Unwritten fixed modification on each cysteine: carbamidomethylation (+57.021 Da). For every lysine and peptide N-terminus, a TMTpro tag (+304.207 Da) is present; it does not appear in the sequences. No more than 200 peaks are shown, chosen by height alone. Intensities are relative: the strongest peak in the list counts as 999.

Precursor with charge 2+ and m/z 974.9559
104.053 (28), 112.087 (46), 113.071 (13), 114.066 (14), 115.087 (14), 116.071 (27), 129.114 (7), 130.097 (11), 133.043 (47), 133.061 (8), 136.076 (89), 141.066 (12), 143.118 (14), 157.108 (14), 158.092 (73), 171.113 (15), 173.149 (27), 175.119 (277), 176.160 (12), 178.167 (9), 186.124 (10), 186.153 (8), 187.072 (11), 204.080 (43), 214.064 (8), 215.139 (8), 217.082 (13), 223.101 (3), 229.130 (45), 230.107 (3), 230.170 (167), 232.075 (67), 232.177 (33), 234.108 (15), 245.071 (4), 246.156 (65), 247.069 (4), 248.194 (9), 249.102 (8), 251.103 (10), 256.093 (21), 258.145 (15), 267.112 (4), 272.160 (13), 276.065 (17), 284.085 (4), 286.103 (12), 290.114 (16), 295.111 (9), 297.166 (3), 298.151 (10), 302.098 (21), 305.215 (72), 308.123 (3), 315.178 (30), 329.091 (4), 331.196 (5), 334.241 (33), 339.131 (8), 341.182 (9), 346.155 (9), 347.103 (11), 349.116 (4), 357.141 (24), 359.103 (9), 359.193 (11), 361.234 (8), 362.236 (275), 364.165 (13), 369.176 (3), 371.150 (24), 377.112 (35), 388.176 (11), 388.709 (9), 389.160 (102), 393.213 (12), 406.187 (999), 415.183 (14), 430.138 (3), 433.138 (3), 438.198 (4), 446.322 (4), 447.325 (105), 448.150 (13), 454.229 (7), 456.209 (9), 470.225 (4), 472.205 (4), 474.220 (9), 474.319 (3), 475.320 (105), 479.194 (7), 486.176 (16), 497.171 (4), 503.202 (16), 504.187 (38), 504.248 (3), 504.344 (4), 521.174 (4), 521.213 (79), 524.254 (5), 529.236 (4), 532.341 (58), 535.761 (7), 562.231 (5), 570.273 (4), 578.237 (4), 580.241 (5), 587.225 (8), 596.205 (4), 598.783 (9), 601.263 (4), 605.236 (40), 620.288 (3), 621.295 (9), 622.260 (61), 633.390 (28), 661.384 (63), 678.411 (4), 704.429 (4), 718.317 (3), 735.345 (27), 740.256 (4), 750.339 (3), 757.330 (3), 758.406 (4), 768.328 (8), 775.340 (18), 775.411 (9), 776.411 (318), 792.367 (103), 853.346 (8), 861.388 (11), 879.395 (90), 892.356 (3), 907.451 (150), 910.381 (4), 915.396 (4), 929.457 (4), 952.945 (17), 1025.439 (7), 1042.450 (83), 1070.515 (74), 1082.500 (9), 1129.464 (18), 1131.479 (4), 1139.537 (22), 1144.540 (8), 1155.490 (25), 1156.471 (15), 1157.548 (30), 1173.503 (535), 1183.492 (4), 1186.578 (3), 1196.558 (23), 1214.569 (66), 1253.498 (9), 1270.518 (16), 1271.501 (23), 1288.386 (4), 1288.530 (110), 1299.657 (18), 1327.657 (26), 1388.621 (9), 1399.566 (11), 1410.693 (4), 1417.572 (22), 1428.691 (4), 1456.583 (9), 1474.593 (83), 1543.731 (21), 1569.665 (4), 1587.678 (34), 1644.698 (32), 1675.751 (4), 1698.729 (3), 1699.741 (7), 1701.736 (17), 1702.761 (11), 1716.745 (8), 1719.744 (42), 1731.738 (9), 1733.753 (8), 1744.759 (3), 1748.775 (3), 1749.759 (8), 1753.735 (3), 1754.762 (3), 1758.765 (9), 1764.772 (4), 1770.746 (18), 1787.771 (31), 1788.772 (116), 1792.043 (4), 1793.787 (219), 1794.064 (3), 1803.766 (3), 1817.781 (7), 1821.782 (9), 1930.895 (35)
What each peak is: 104.053: imm(M), 112.087: imm(R-NH3), 129.114: imm(R), 133.043: imm(C(cam)), 136.076: imm(Y), 143.118: internal LG-CO, 157.108: y1-H2O, 158.092: y1-NH3, 171.113: internal LG, 175.119: y1, 187.072: internal GE, 204.080: internal CA-CO, 215.139: internal IT, 217.082: internal TD, 229.130: y2-NH3, 232.075: internal CA, 246.156: y2, 251.103: internal YS, 258.145: internal SGI, 272.160: internal GIT, 276.065: internal DC, 290.114: internal YSG-H2O, 295.111: internal MY, 302.098: internal GED, 305.215: cleaved tag, 308.123: internal YSG, 334.241: a1, 347.103: internal DCA, 359.103: internal TDC-H2O, 359.193: internal SGIT, 362.236: b1, 377.112: internal TDC, 388.176: y7-NH3^2+, 389.160: y3-NH3, 406.187: y3, 415.183: internal LGED, 433.138: internal GEDM, 447.325: a2, 448.150: internal TDCA, 475.320: b2, 497.171: internal DMYS, 503.202: y4-H2O, 504.187: y4-NH3, 504.344: a3, 521.213: y4, 532.341: b3, 605.236: y5-NH3, 622.260: y5, 633.390: a4, 661.384: b4, 718.317: y6-NH3, 735.345: y6, 758.406: b5-H2O, 775.340: y7-NH3, 776.411: b5, 792.367: y7, 861.388: y8-H2O, 879.395: y8, 907.451: b6, 1025.439: y9-NH3, 1070.515: b7, 1139.537: b8-H2O, 1155.490: y10-H2O, 1156.471: y10-NH3, 1157.548: b8, 1173.503: y10, 1186.578: a9, 1196.558: b9-H2O, 1214.569: b9, 1270.518: y11-H2O, 1271.501: y11-NH3, 1288.530: y11, 1299.657: a10, 1327.657: b10, 1399.566: y12-H2O, 1410.693: b11-H2O, 1417.572: y12, 1428.691: b11, 1456.583: y13-H2O, 1474.593: y13, 1543.731: b12, 1569.665: y14-H2O, 1587.678: y14
Call: GLGEDMYSGITDCAR
Confidence: very strong
Alternative assignments: n/a
Error: -1.0 ppm
Matched intensity: 76%
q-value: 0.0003
From protein: Mitochondrial glutamate carrier 2 (SLC25A18, Q9H1K4)
Residues: 255-269
Observed mass: 1947.897 Da
Residues the ladder does not order: none

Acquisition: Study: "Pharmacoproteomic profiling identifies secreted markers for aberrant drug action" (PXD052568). Material from Homo sapiens was analysed. The sample: strain: HepaRG. Peptides were generated by digestion with trypsin.